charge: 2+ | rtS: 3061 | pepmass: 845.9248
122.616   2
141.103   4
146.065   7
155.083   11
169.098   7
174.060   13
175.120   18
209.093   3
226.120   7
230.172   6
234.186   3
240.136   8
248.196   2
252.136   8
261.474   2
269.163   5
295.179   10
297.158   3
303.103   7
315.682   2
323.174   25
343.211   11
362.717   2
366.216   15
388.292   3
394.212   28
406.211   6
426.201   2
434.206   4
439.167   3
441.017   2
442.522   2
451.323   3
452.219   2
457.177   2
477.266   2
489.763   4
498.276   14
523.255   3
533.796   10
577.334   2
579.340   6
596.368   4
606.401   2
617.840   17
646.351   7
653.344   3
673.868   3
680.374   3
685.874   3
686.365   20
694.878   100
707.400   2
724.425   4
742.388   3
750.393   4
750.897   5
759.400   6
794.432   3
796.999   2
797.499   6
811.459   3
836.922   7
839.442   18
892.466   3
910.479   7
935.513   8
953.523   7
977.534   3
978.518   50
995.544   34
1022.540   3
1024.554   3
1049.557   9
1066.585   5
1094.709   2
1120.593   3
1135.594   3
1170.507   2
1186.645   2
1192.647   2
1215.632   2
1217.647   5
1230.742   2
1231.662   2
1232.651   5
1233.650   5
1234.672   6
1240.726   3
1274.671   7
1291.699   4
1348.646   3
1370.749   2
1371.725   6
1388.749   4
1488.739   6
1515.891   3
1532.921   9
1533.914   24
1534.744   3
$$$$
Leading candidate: [Acetyl]-MEPGPAAPSSGAPRPAR
Posterior probability: 0.99
Alternatives: none
PTMs: acetylation on the N-terminus; Theoretical neutral mass: 1689.8257 Da; Precursor mass error: +5.5 ppm; Intensity explained: 69%; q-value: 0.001; Taxon: Mus musculus
Fragment matches: 141.103 [internal PA-CO], 146.065 [a1], 155.083 [internal PG], 169.098 [internal PA], 174.060 [b1], 175.120 [y1], 226.120 [internal GPA], 240.136 [internal PAA], 252.136 [internal PGP], 297.158 [internal GPAA], 303.103 [b2], 323.174 [internal PGPA], 343.211 [y3], 394.212 [internal PGPAA], 439.167 [b4-H2O], 457.177 [b4], 489.763 [y10-NH3++], 498.276 [y10++], 533.796 [y11++], 579.340 [y5-NH3], 596.368 [y5], 617.840 [y13++], 646.351 [y14++], 685.874 [y15-H2O++], 686.365 [y15-NH3++], 694.878 [y15++], 707.400 [y7-NH3], 724.425 [y7], 750.393 [y16-H2O++], 750.897 [y16-H2O++ isotope], 759.400 [y16++], 794.432 [y8-NH3], 811.459 [y8], 836.922 [precursor-H2O++], 977.534 [y10-H2O], 978.518 [y10-NH3], 995.544 [y10], 1049.557 [y11-NH3], 1066.585 [y11], 1120.593 [y12-NH3], 1217.647 [y13-NH3], 1234.672 [y13], 1274.671 [y14-NH3], 1291.699 [y14], 1348.646 [b14], 1370.749 [y15-H2O], 1371.725 [y15-NH3], 1388.749 [y15]

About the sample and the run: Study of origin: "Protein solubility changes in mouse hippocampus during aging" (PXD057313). Sample origin: Mus musculus. Hippocampal tissue fractions run on short gels, in-gel trypsin digestion, TMT18-plex labelling, pooled, basic pH RP fractionation, nano C18 90 min gradient LC-MS/MS on Orbitrap Exploris 480, data-dependent HCD. Recorded for this sample: run type: fraction series; material: hippocampus; fraction: 7. Cleavage enzyme: trypsin. MS instrument: Orbitrap Exploris 480 | fragmentation: HCD.